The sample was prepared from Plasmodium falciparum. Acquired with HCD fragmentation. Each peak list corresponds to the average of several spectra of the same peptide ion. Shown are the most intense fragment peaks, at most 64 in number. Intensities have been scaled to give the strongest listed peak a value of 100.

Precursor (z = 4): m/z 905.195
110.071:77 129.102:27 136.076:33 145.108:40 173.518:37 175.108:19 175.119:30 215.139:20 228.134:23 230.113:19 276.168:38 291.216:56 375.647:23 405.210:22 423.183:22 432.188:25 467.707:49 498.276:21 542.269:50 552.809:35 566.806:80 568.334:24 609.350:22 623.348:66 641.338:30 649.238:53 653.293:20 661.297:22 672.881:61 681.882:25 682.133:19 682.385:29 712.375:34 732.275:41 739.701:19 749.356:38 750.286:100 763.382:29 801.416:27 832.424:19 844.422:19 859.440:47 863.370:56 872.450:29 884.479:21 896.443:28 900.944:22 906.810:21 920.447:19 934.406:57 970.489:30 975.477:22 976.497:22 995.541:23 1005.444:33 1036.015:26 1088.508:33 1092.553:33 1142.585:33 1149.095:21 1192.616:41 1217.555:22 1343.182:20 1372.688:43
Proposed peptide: [iTRAQ4plex]-GDC[Carbamidomethyl]GDTLAATQSLLMK[iTRAQ4plex]HEALENDFAVHETR [confident, 99%]
Mods: an iTRAQ 4-plex tag on the N-terminus, carbamidomethylation on C3 and an iTRAQ 4-plex tag on K16; Stretches of unproven order: G1-D5, T10-Q11, K16-E18, N22-D23
Peak identities: imm(H) (110.071) | tag ion (145.108) | y1 (175.119) | int TL (215.139) | int TQ (230.113) | y2 (276.168) | y3 (405.210) | y4 (542.269) | y5 (641.338) | b5 (649.238) | y6 (712.375) | b6-H2O (732.275) | b18³⁺ (739.701) | b6 (750.286) | b19³⁺ (763.382) | y7 (859.440) | b7 (863.370) | precursor-NH3⁴⁺ (900.944) | b23³⁺ (920.447) | b8 (934.406) | y15²⁺ (970.489) | b9 (1005.444) | y16²⁺ (1036.015) | y9 (1088.508) | y17²⁺ (1092.553) | y18²⁺ (1149.095) | y19²⁺ (1192.616) | y10 (1217.555)